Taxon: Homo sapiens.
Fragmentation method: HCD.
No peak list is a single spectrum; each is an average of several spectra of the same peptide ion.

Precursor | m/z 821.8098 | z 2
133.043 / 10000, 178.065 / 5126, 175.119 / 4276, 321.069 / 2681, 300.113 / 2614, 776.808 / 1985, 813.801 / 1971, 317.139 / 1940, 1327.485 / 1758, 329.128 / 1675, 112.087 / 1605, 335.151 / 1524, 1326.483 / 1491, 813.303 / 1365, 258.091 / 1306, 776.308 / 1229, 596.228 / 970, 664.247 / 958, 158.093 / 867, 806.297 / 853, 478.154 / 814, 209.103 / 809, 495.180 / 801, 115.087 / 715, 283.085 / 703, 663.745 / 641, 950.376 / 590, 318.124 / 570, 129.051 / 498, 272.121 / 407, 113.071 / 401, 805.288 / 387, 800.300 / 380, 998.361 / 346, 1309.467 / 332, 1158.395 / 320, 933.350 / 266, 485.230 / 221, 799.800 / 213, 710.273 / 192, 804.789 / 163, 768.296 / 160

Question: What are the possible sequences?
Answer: C(cam)RPAC(cam)C(cam)QNTC(cam)C(cam)R 99%

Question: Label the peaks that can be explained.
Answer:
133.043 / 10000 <a1>, 178.065 / 5126 <none>, 175.119 / 4276 <y1>, 321.069 / 2681 <int(C(cam)C(cam))>, 300.113 / 2614 <b2-NH3>, 776.808 / 1985 <none>, 813.801 / 1971 <precursor-NH3(2+) iso1>, 317.139 / 1940 <b2>, 1327.485 / 1758 <y10 iso1>, 329.128 / 1675 <int(PAC(cam))>, 112.087 / 1605 <immonium R-NH3>, 335.151 / 1524 <y2>, 1326.483 / 1491 <y10>, 813.303 / 1365 <precursor-NH3(2+)>, 258.091 / 1306 <none>, 776.308 / 1229 <none>, 596.228 / 970 <y4>, 664.247 / 958 <y10(2+) iso1>, 158.093 / 867 <y1-NH3>, 806.297 / 853 <none>, 478.154 / 814 <y3-NH3>, 209.103 / 809 <none>, 495.180 / 801 <y3>, 115.087 / 715 <none>, 283.085 / 703 <none>, 663.745 / 641 <y10(2+)>, 950.376 / 590 <none>, 318.124 / 570 <y2-NH3>, 129.051 / 498 <none>, 272.121 / 407 <none>, 113.071 / 401 <none>, 805.288 / 387 <b6>, 800.300 / 380 <none>, 998.361 / 346 <y7>, 1309.467 / 332 <y10-NH3>, 1158.395 / 320 <y8>, 933.350 / 266 <b7>, 485.230 / 221 <b4>, 799.800 / 213 <none>, 710.273 / 192 <y5>, 804.789 / 163 <none>, 768.296 / 160 <none>

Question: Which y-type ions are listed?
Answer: y1, y2, y3, y4, y5, y7, y8 and y10.

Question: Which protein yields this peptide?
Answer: Keratin-associated protein 9-9 (KRTAP9-9, Q9BYP9), residues 52 to 63.

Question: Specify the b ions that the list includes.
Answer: b2, b4, b6 and b7.